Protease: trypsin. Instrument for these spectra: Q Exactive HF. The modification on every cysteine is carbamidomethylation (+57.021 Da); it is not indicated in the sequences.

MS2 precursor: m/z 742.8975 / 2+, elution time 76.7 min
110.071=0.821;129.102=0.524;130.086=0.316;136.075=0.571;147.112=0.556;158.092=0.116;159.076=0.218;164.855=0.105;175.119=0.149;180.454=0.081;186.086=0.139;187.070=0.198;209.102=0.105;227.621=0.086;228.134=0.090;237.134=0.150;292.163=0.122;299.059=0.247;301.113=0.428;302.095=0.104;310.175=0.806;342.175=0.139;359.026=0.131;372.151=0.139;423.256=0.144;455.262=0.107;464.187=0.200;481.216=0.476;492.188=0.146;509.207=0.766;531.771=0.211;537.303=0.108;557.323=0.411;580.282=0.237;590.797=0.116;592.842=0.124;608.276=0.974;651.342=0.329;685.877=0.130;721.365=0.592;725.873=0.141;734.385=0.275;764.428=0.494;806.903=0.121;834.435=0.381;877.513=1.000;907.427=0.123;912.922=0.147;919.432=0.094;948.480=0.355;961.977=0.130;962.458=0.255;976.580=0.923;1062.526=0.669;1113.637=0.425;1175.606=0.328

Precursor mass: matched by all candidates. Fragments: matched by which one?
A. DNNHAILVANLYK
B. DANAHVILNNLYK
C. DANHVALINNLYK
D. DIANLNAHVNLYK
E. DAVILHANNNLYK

B

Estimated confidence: 0.99
Peak assignments: imm(H) 110.071, y1-H2O 129.102, y1-NH3 130.086, imm(Y) 136.075, y1 147.112, int(AN-CO) 158.092, a2 159.076, int(AN) 186.086, b2 187.070, int(AH) 209.102, int(LN) 228.134, int(HV) 237.134, y2-H2O 292.163, b3 301.113, y2 310.175, int(LNN) 342.175, b4 372.151, y3 423.256, int(ILNN) 455.262, a5 481.216, b5-NH3 492.188, b5 509.207, b10++ 531.771, y4 537.303, y9++ 557.323, a6 580.282, y10++ 592.842, b6 608.276, y5 651.342, b7 721.365, prec-NH3++ 734.385, y6 764.428, b8 834.435, y7 877.513, b9 948.480, y8 976.580, b10 1062.526, y9 1113.637, b11 1175.606